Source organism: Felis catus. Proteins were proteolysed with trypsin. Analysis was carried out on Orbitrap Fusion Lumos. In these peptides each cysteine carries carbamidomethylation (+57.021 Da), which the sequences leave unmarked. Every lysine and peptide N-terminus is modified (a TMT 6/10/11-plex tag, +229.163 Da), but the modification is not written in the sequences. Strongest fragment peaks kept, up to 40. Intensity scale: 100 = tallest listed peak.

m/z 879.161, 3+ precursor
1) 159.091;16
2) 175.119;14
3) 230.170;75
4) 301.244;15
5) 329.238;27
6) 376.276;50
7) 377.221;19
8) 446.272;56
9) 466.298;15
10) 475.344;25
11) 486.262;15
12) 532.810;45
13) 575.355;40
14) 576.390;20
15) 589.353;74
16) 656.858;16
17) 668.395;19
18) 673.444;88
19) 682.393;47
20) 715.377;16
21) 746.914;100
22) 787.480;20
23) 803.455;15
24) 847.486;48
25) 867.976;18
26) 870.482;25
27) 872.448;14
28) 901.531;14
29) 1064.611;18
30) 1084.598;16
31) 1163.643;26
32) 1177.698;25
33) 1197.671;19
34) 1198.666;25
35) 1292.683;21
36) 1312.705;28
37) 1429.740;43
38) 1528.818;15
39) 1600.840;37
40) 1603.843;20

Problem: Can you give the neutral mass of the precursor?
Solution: The expression (m/z − 1.00728) × 3 evaluates to 2634.461 Da.

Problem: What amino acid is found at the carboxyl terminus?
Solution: Lysine (K)

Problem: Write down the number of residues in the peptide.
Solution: Number of residues: 17.

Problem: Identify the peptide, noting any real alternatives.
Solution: KGFSEGLWEIENNPTVK
Confidence: 99%
Alternative assignments: nothing close

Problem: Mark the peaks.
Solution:
159.091	immonium W
230.170	intact tag
376.276	y1+
475.344	y2+
532.810	b6++
576.390	y3+
589.353	b7++
673.444	y4+
682.393	b8++
746.914	b9++
787.480	y5+
803.455	b10++
867.976	b11++
901.531	y6+
1064.611	b6+
1177.698	b7+

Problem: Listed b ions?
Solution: b6, b7, b8, b9, b10 and b11.

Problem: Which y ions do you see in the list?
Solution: y1, y2, y3, y4, y5 and y6.